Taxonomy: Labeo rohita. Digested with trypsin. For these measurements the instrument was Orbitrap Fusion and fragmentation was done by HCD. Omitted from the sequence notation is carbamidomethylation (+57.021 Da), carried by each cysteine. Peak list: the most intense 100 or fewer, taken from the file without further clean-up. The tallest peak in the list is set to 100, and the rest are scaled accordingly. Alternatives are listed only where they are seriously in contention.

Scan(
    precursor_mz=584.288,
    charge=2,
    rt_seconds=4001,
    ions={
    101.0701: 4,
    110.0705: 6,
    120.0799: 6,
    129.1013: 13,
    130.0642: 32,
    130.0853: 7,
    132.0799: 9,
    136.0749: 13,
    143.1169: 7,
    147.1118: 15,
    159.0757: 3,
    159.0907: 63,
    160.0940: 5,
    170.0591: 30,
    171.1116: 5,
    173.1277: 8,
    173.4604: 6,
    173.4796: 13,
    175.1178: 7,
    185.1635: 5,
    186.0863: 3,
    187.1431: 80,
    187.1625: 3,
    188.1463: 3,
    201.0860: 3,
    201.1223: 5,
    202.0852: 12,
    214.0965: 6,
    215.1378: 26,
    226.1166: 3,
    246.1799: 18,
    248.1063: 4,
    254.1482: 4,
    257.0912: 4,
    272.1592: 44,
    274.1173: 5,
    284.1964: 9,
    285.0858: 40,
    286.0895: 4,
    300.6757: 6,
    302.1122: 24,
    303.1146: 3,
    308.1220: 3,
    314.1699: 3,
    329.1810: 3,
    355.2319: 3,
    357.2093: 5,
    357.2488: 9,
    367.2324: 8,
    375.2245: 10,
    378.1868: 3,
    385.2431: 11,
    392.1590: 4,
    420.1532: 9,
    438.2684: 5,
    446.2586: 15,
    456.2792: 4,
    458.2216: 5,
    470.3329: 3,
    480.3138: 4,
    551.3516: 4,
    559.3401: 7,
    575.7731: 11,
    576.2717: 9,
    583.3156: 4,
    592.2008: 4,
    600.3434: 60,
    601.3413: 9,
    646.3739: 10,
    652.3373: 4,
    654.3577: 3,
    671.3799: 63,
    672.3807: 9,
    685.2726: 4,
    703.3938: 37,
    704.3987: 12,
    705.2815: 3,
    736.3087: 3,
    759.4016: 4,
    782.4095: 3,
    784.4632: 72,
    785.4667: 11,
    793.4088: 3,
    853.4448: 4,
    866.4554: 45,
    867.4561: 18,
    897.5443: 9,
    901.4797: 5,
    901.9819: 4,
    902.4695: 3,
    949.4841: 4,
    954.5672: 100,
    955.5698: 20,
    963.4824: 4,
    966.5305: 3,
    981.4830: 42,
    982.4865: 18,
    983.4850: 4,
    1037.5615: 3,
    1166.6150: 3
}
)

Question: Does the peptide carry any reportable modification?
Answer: None to report.

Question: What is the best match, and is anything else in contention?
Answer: WDYGSLAEVK [0.99]

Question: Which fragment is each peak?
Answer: y1 +K 147.1118 | y2 +V 246.1799 | y3 +E 375.2245 | y4 +A 446.2586 | y5 +L 559.3401 | y6 +S 646.3739 | y7 +G 703.3938 | y8 +Y 866.4554 | y9 +D 981.4830 | b2 +WD 302.1122 | y1-H2O 129.1013 | y1-NH3 130.0853 | y3-H2O 357.2093 | a2 274.1173 | p-NH3++ 575.7731 | int YGS 308.1220 | int LAE 314.1699 | int GSLA 329.1810 | immonium Y 136.0749 | immonium W 159.0907 | immonium W 13C 160.0940 | b2 13C 303.1146 | p-NH3++ 13C 576.2717 | y7 13C 704.3987 | y8 13C 867.4561 | y9 13C 982.4865 | y9 13C2 983.4850
Looks chimeric with: TLGLLAPQSLR/2 at m/z 584.86, with y1 175.1178 | b2 215.1378 | b3 272.1592 | b4 385.2431 | y5 600.3434 | y6 671.3799 | y7 784.4632 | y8 897.5443 | y9 954.5672